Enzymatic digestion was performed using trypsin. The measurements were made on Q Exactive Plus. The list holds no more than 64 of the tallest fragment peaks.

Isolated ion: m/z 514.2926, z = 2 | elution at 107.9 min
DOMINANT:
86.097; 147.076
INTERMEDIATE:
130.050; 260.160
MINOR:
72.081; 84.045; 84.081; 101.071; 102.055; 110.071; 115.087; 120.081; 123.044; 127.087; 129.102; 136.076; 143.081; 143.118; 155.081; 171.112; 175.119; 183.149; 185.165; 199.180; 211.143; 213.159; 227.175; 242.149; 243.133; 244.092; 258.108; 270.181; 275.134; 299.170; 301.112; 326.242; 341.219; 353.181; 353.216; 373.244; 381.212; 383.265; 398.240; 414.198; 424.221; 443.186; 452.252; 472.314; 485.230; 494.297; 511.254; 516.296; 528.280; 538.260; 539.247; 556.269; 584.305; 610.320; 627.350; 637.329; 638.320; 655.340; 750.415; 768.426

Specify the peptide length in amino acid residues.
Peptide length = 10 residues.

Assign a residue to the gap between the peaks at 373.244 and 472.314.
Taking the difference yields 99.070, in agreement with valine (V), residue mass 99.068.

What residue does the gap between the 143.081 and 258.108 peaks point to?
Subtraction gives 115.027, which matches the residue mass of aspartate (D) (115.027).

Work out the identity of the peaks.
[(147.076, "y1 +Q"), (260.160, "y2 +L"), (373.244, "y3 +I"), (472.314, "y4 +V"), (143.081, "b2 +AA"), (258.108, "b3 +D"), (443.186, "b5 +QG"), (556.269, "b6 +L"), (655.340, "b7 +V"), (768.426, "b8 +I"), (130.050, "y1-NH3"), (242.149, "y2-H2O"), (243.133, "y2-NH3"), (538.260, "b6-H2O"), (539.247, "b6-NH3"), (637.329, "b7-H2O"), (750.415, "b8-H2O"), (115.087, "a2"), (528.280, "a6"), (143.118, "internal-GL-CO"), (171.112, "internal-GL"), (185.165, "internal-LV-CO"), (199.180, "internal-IL-CO"), (213.159, "internal-LV"), (227.175, "internal-IL"), (244.092, "internal-DQ"), (270.181, "internal-GLV"), (299.170, "internal-QGL"), (301.112, "internal-DQG"), (326.242, "internal-LVI"), (383.265, "internal-GLVI"), (398.240, "internal-QGLV"), (414.198, "internal-DQGL"), (72.081, "imm V"), (84.045, "imm Q-NH3"), (86.097, "imm L/I"), (101.071, "imm Q")]

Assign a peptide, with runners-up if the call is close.
AADQGLVILQ (very high, 99%)

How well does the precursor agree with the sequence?
The mass error is -0.3 ppm, as the calculated m/z is 514.2928.

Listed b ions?
b2, b3, b5, b6, b7 and b8.

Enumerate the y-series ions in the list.
y1, y2, y3 and y4.

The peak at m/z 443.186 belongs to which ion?
Ion b5 is the peak at m/z 443.186: the first 5 residues (AADQG), charge 1+.